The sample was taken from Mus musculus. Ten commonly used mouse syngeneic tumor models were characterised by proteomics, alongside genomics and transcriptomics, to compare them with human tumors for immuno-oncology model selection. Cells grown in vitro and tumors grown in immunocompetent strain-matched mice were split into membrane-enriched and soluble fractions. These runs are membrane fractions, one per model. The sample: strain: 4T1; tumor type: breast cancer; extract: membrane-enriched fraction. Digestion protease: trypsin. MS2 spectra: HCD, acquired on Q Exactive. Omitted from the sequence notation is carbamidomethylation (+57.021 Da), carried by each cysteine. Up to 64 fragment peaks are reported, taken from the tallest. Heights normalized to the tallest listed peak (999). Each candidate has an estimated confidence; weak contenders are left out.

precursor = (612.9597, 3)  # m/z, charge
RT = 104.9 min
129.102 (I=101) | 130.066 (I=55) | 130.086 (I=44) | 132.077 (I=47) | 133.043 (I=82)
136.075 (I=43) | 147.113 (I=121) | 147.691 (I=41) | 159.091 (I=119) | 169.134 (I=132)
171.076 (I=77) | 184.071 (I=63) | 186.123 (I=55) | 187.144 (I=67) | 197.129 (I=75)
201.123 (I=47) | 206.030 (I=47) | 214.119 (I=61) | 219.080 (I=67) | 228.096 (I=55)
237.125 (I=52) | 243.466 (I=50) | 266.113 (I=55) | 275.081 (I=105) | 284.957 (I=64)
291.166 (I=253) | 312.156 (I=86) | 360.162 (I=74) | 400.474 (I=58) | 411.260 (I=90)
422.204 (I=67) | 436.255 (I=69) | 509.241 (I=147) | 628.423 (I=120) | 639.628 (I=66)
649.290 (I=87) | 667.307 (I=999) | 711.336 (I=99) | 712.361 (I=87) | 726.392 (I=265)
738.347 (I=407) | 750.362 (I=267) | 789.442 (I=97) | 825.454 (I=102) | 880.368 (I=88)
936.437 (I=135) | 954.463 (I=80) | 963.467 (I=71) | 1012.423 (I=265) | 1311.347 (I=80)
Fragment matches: 147.113 (y1), 291.166 (y3), 422.204 (y4), 509.241 (y5), 667.307 (y7), 738.347 (y8), 1012.423 (y10), 726.392 (b7), 825.454 (b8), 129.102 (y1-H2O), 130.086 (y1-NH3), 186.123 (y2-H2O), 649.290 (y7-H2O), 880.368 (y9-H2O), 169.134 (int. PV-CO), 197.129 (int. PV), 214.119 (int. VN), 219.080 (int. SM), 275.081 (int. NC), 312.156 (int. PVD), 133.043 (C(cam) immonium)
Best match: LGPVDMLVNCAGTSMSGK
Probability: 90%
Calculated monoisotopic mass: 1835.8580 Da
Mass error: -0.4 ppm
Bond coverage: 8 of 17
Observed mass: 1835.857 Da
Order taken from the database: L1-L7, N9-C10, G12-T13, S16-G17